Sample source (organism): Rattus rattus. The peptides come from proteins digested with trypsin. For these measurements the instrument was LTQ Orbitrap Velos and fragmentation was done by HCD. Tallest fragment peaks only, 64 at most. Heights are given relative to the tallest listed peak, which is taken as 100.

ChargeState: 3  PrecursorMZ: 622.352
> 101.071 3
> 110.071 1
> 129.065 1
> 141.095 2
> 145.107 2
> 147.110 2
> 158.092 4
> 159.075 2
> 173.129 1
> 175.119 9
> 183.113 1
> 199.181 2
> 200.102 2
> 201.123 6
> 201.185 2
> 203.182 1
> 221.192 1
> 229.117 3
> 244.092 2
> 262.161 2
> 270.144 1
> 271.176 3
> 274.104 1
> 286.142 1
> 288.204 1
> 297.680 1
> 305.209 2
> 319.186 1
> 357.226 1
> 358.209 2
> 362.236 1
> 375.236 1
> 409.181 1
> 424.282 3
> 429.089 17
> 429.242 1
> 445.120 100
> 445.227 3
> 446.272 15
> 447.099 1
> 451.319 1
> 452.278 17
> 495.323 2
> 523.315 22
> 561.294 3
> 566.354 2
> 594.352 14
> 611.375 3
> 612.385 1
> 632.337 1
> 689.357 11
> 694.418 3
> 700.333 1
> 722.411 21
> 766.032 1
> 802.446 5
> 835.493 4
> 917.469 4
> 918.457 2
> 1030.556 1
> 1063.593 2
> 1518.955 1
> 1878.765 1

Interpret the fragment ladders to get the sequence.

Taking the precursor at m/z 622.352 with its charge of 3+, we get a neutral mass of 1864.034 Da.

y ladder, starting at 19.018 for water plus a proton, read from the C-terminus:
y1 175.119: +156.101 = R
y2 288.204: +113.085 = L/I
y3 375.236: +87.032 = S
y4 446.272: +71.036 = A
y5 561.294: +115.022 = D
y6 632.337: +71.043 = A
y7 689.357: +57.020 = G
y8 802.446: +113.089 = L/I
y9 917.469: +115.023 = D
y10 1030.556: +113.087 = L/I
Going from the last y ion to the whole peptide (MH+): 834.49 = an open gap

b ions in order from the N-terminus, measured from a proton (1.007):
b1 452.278: +451.271 = F with the terminal +304.21
b2 523.315: +71.037 = A
b3 594.352: +71.037 = A
b4 722.411: +128.059 = Q
b5 835.493: +113.082 = L/I
b7 1063.593: +228.100 = possibly D + L/I, or E + V, or M + P, or N + N (order not shown)

With a calculated mass of 1864.036 Da, (+304.21)-FAAQLIDLGADASLR is the matched peptide. Caveat: nothing in these steps tells L from I.

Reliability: firm, 99%
What each peak is:
101.07  immonium Q
129.07  int GA
158.09  y1-NH3
159.08  int AS
173.13  int SL-CO
175.12  y1
183.11  int SL-H2O
200.10  int AQ
201.12  int SL
229.12  int ID
244.09  int GAD
271.18  y2-NH3
274.10  int DAS
286.14  int DLG
288.20  y2
305.21  tag ion
357.23  y3-H2O
358.21  y3-NH3
375.24  y3
424.28  a1
429.24  y4-NH3
446.27  y4
452.28  b1
495.32  a2
523.32  b2
561.29  y5
566.35  a3
594.35  b3
632.34  y6
689.36  y7
694.42  a4
722.41  b4
802.45  y8
835.49  b5
917.47  y9
918.46  y9 isotope
1030.56  y10
1063.59  b7